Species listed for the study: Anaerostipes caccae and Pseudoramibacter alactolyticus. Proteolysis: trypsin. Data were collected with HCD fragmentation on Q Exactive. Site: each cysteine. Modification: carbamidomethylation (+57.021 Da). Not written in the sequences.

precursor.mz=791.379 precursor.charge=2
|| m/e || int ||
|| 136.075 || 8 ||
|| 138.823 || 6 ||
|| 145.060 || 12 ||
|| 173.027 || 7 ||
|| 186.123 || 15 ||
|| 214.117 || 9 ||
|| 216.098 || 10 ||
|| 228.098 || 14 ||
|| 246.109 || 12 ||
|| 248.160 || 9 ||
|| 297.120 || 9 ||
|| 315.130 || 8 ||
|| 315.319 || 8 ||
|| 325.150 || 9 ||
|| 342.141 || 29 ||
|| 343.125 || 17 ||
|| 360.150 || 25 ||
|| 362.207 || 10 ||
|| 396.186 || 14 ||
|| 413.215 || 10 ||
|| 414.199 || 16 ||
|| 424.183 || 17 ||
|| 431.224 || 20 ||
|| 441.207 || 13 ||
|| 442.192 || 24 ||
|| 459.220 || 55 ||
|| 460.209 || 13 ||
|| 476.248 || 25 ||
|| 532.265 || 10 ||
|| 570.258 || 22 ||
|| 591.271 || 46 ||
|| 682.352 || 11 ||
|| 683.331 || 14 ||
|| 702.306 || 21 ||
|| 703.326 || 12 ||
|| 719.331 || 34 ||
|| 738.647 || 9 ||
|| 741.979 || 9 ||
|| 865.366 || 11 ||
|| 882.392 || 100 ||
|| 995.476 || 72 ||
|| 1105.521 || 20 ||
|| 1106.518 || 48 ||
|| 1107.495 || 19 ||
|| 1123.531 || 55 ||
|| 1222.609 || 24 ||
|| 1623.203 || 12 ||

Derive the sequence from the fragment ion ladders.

From precursor m/z 791.379 and charge 2+, the neutral mass comes to 1580.743 Da.

y ions, from the C-terminus, starting at water plus a proton (19.018):
y2 248.160: +229.142 = possibly K + T
y3 362.207: +114.047 = N
y4 476.248: +114.041 = N
y5 591.271: +115.023 = D
y6 719.331: +128.060 = Q
y7 882.392: +163.061 = Y
y8 995.476: +113.084 = L/I
y9 1123.531: +128.055 = Q
y10 1222.609: +99.078 = V
Step from the last y ion to MH+: 359.14 = a gap, not read here

The b ladder begins at 1.007 (a proton) and is read from the N-terminus:
b2 145.060: +144.053 = possibly G + S
b3 246.109: +101.049 = T
b4 360.150: +114.041 = N
b5 459.220: +99.070 = V
b(n) 1106.518: +647.298 = a gap, not read here

The steps fix <144.053>TNVQLYQDNN<229.142>, where a mass stands for residues that they leave open. Read L as L or I.

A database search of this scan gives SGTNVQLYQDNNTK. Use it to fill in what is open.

144.053: SG, 144.053 by calculation
229.142: TK, 229.143 by calculation
The peptide's calculated mass is 1580.743 Da.

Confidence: 0.99
Ion assignments: 136.075 Y immonium, 145.060 b2, 186.123 NV-CO internal, 214.117 NV internal, 216.098 TN internal, 228.098 b3-H2O, 246.109 b3, 248.160 y2, 342.141 b4-H2O, 343.125 b4-NH3, 360.150 b4, 362.207 y3, 431.224 a5, 441.207 b5-H2O, 442.192 b5-NH3, 459.220 b5, 476.248 y4, 570.258 b6-NH3, 591.271 y5, 682.352 b7-H2O, 683.331 b7-NH3, 702.306 y6-NH3, 719.331 y6, 865.366 y7-NH3, 882.392 y7, 995.476 y8, 1105.521 y9-H2O, 1106.518 b10, 1123.531 y9, 1222.609 y10